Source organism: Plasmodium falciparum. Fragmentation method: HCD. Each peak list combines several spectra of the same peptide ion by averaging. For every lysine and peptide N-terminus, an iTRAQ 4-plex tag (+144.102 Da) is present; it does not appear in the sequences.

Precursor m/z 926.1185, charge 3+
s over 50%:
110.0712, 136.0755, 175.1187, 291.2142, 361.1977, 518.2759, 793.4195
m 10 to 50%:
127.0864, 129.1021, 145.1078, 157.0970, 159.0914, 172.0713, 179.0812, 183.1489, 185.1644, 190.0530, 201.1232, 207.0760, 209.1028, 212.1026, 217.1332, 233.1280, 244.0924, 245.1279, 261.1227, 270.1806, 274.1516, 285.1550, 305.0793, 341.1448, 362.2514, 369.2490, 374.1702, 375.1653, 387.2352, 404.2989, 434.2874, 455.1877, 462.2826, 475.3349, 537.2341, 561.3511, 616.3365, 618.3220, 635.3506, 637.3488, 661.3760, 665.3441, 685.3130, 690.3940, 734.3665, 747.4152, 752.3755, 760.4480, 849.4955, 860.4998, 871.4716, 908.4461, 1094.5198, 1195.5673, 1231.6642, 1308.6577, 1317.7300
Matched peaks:
- 136.0755: imm(Y)
- 145.1078: whole tag
- 159.0914: imm(W)
- 175.1187: y1
- 274.1516: b1
- 341.1448: PNE internal
- 387.2352: b2
- 455.1877: PNEN internal
- 518.2759: b3
- 618.3220: y5-NH3
- 635.3506: y5
- 637.3488: a4
- 665.3441: b4
- 734.3665: b5-H2O
- 752.3755: b5
- 793.4195: y7
- 908.4461: y8
- 1094.5198: y9
- 1195.5673: y10
- 1308.6577: y11
Candidate peptides: {"EIMFSPNENYVLTWDGTPYSLR": 0.99}
Formula: C124[13C]3H186N29[15N]O38S; Calculated mass: 2775.3336 Da; Explained intensity: 37%; Order taken from the database: P6-V11, G16-T17, P18-L21